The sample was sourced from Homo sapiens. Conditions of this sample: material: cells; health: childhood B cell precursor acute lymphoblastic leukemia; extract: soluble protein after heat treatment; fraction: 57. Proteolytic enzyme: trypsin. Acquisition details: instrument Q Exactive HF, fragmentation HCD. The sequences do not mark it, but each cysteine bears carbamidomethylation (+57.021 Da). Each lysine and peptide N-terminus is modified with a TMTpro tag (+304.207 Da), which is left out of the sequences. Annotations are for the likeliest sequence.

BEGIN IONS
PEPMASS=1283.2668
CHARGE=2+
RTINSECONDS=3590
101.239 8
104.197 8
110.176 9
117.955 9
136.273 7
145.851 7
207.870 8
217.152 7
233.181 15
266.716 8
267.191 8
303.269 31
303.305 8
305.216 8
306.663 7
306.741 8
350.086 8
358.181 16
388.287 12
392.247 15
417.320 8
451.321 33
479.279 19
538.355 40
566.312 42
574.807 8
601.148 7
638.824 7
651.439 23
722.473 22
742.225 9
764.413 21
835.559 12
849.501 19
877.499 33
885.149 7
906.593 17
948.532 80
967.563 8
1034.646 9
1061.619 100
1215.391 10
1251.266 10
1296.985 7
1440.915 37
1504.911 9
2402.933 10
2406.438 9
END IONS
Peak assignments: y1 (451.321), y2 (538.355), y3 (651.439), y4 (722.473), y5 (835.559), y6 (906.593), y7 (1034.646), y11 (1504.911), b1 (392.247), b2 (479.279), b3 (566.312), b5 (764.413), b6 (877.499), b7 (948.532), b8 (1061.619), y11-CH4SO (1440.915), a6 (849.501), precursor-CH4SO++ (1251.266), internal LPM(+15.99) (358.181), intact tag (305.216)
Potential peptides:
#1 SSSPTIALPM(+15.99)LLQALALSK 0.99
Elemental formula: C103[13C]14H203N23[15N]4O33S; Theoretical neutral mass: 2564.5108 Da; Precursor mass error: +3.2 ppm; Intensity explained: 69%; Taxon: Homo sapiens; Measured neutral mass: 2564.519 Da; Stretches of unproven order: P4-T5, P9-L12